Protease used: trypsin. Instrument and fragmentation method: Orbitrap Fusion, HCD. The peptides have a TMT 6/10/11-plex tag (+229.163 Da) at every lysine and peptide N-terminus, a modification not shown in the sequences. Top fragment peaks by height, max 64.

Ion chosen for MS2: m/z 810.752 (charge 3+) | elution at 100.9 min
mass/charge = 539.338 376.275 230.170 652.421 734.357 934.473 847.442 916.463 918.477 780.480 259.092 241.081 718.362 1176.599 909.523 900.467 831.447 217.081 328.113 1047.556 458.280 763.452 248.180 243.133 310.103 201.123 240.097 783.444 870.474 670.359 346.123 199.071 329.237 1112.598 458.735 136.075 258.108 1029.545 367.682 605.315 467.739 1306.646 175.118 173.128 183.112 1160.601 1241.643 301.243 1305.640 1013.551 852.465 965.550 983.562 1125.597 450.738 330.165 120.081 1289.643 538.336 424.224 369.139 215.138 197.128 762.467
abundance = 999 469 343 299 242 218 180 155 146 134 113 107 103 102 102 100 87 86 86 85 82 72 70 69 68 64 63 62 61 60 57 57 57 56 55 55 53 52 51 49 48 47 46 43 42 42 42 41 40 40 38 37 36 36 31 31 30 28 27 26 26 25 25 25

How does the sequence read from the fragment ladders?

For the precursor at m/z 810.752 in charge state 3+, the neutral mass is 2429.234 Da.

From the C-terminus, the y series, with water plus one proton (19.018) as its origin:
y1 376.275: +357.257 = K(+229.16)
y2 539.338: +163.063 = Y
y3 652.421: +113.083 = L/I
y4 780.480: +128.059 = Q
y5 909.523: +129.043 = E
y7 1125.597: +216.074 = a gap (could be C + L/I, or D + T, or E + S, in either order)
Difference between MH+ and the last y ion: 1304.64 = a gap (residues unknown)

b series, reading in from the N-terminus, initial value a proton (1.007):
b1 329.237: +328.230 = V with the terminal +229.16
b2 458.280: +129.043 = E
b3 605.315: +147.035 = M(+15.99)
b4 734.357: +129.042 = E
b5 847.442: +113.085 = L/I
b6 934.473: +87.031 = S
b7 1047.556: +113.083 = L/I
b8 1176.599: +129.043 = E
b9 1305.640: +129.041 = E

So far the sequence reads VEM[Oxidation]ELSLEE[gap 216.074]EQLYK, with masses in place of the unread parts. L is written for L/I.

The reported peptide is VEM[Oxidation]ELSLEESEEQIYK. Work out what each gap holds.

216.074: SE, 216.075 by calculation
Calculated mass 2429.229 Da; observed 2429.234 Da.

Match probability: 99%
What each peak is: y1 +K at 376.275 | y2 +Y at 539.338 | y3 +I at 652.421 | y4 +Q at 780.480 | y5 +E at 909.523 | y7 +SE at 1125.597 | b1 +V at 329.237 | b2 +E at 458.280 | b3 +M[Oxidation] at 605.315 | b4 +E at 734.357 | b5 +L at 847.442 | b6 +S at 934.473 | b7 +L at 1047.556 | b8 +E at 1176.599 | b9 +E at 1305.640 | y4-H2O at 762.467 | y4-NH3 at 763.452 | b4-CH4SO at 670.359 | b5-CH4SO at 783.444 | b6-CH4SO at 870.474 | b6-H2O at 916.463 | b7-CH4SO at 983.562 | b7-H2O at 1029.545 | b8-CH4SO at 1112.598 | b9-CH4SO at 1241.643 | a1 at 301.243 | LS-CO internal at 173.128 | LS-H2O internal at 183.112 | ES-H2O internal at 199.071 | LS internal at 201.123 | EL-CO internal at 215.138 | ES internal at 217.081 | EQ-H2O internal at 240.097 | EE-H2O internal at 241.081 | EL internal at 243.133 | EQ internal at 258.108 | EE internal at 259.092 | EES-H2O internal at 328.113 | ELS internal at 330.165 | EES internal at 346.123 | Y immonium at 136.075 | intact tag at 230.170 | b9 iso1 at 1306.646